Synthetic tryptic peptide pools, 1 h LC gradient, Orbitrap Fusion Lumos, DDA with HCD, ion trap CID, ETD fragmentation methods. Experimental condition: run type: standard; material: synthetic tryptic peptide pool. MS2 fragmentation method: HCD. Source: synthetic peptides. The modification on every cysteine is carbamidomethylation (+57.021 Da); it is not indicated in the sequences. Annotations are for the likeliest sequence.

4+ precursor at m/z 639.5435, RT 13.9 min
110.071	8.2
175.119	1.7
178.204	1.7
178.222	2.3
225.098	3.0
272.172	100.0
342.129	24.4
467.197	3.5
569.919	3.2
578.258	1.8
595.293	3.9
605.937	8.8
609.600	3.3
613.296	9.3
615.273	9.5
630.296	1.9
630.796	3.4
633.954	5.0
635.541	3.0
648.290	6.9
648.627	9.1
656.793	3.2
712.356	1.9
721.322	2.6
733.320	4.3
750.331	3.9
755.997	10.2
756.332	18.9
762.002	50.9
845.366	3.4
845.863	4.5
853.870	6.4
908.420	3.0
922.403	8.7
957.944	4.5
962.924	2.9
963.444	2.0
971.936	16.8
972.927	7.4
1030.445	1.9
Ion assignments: 272.172 = y2 | 762.002 = b20^3+ | 342.129 = internal PED | 971.936 = b17^2+ | 615.273 = b16^3+ | 613.296 = y5 | 648.627 = b17^3+ isotope | 922.403 = b16^2+ | 110.071 = H immonium | 648.290 = b17^3+ | 853.870 = b15^2+ | 845.863 = b15-NH3^2+ isotope | 595.293 = b5 | 467.197 = b4 | 845.366 = b15-NH3^2+ | 656.793 = b12^2+ | 908.420 = b8 | 225.098 = b2 | 962.924 = b17-H2O^2+ | 721.322 = b13^2+ | 712.356 = y6 | 578.258 = b5-NH3 | 175.119 = y1
ID: HSNQKPSETSTDEHQHVPEDPR, high, 99%
Calculated mass: 2554.1433 Da; Explained intensity: 77%; Order taken from the database: H1-S2, N3-Q4, P6-E8, T9-D12, H14-Q15, P18-D20